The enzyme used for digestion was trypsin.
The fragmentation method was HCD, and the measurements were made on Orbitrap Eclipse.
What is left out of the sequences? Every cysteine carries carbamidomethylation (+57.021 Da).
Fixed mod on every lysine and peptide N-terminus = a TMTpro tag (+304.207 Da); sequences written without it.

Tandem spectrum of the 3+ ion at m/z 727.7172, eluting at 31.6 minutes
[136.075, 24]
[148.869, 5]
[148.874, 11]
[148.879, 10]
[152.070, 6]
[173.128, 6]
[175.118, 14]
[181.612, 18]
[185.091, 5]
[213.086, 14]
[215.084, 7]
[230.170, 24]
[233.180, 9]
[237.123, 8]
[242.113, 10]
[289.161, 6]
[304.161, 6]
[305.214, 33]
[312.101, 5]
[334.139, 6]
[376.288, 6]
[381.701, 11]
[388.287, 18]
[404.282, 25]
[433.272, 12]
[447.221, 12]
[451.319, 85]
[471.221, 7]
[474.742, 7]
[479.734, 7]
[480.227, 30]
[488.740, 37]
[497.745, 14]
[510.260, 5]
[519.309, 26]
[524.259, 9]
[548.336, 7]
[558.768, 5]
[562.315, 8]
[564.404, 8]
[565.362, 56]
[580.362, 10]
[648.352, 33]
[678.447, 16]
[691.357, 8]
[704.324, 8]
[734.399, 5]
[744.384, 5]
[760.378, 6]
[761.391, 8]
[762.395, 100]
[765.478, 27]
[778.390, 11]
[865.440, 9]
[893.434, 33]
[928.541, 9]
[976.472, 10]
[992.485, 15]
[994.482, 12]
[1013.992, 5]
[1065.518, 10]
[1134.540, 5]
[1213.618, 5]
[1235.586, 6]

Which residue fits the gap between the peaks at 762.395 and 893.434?
The difference is 131.039, which corresponds to methionine (M), residue mass 131.040.

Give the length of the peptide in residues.
It has 14 residues.

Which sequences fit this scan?
VDENMTASTYSLNK
ID confidence: 99%

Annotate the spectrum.
mz,ion
136.075,imm Y
305.214,whole tag
376.288,a(1)+
404.282,b(1)+
451.319,y(1)+
519.309,b(2)+
548.336,y(2)-NH3+
565.362,y(2)+
648.352,b(3)+
678.447,y(3)+
734.399,a(4)+
744.384,b(4)-H2O+
762.395,b(4)+
765.478,y(4)+
865.440,a(5)+
893.434,b(5)+
928.541,y(5)+
976.472,b(6)-H2O+
994.482,b(6)+
1065.518,b(7)+
1134.540,b(8)-H2O+
1235.586,b(9)-H2O+

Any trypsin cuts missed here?
Missed sites: 0.

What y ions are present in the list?
y1, y2, y3, y4 and y5.

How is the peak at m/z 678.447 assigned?
You are looking at y(3)+ at m/z 678.447, which corresponds to the last 3 residues (LNK), charge 1+.

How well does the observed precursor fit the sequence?
With a calculated m/z of 727.7166, the error comes to +0.8 ppm.